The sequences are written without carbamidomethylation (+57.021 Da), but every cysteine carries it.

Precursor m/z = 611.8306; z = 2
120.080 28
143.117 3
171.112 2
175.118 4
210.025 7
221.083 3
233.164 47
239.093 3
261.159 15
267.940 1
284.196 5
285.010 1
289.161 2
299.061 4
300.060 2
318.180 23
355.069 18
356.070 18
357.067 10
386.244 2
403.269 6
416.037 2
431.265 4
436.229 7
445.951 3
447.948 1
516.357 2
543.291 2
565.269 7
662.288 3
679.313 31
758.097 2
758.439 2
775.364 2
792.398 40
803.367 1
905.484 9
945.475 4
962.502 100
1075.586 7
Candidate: FLGLLNEFNR 99%
Molecular formula: C57H87N15O15 | Calculated monoisotopic mass: 1221.6506 Da | Mass error: -3.2 ppm | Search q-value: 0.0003
Peaks accounted for:
175.12: y1
289.16: y2
436.23: y3
565.27: y4
679.31: y5
792.40: y6
905.48: y7
962.50: y8
1075.59: y9
261.16: b2
318.18: b3
431.27: b4
662.29: y5-NH3
775.36: y6-NH3
945.48: y8-NH3
233.16: a2
403.27: a4
143.12: LG-CO internal
171.11: LG internal
284.20: LGL internal
120.08: immonium F

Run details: The proteins had been digested by trypsin. The spectra come from LTQ Orbitrap Elite, and fragmentation was by HCD.